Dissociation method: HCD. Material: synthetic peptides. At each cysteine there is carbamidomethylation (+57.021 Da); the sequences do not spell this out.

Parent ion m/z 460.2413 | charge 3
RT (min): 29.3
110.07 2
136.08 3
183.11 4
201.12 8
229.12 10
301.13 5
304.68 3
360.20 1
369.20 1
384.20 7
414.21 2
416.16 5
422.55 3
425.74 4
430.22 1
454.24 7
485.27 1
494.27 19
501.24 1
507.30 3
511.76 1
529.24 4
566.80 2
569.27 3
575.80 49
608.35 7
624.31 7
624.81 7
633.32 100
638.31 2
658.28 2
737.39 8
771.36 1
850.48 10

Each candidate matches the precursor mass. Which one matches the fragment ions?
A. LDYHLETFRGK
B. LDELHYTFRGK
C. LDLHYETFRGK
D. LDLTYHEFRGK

Answer: A, LDYHLETFRGK. Per candidate, the matched b and y ions number 13 for A, 7 for B, 9 for C and 4 for D.

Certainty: 99%
Fragment ions: y10++ (633.32), y9++ (575.80), y8++ (494.27), b2 (229.12), y7 (850.48), y6 (737.39), a2 (201.12), y9+++ (384.20), prec-H2O+++ (454.24), y10-NH3++ (624.81), b5-H2O (624.31), y5 (608.35), DYH internal (416.16), YH internal (301.13), y7++ (425.74), b4 (529.24), y10+++ (422.55), y5++ (304.68), y4 (507.30), imm. Y (136.08), y9-H2O++ (566.80), YHL internal (414.21), imm. H (110.07), b6 (771.36), y6++ (369.20), b8-H2O++ (501.24), y6-H2O++ (360.20), y8-H2O++ (485.27)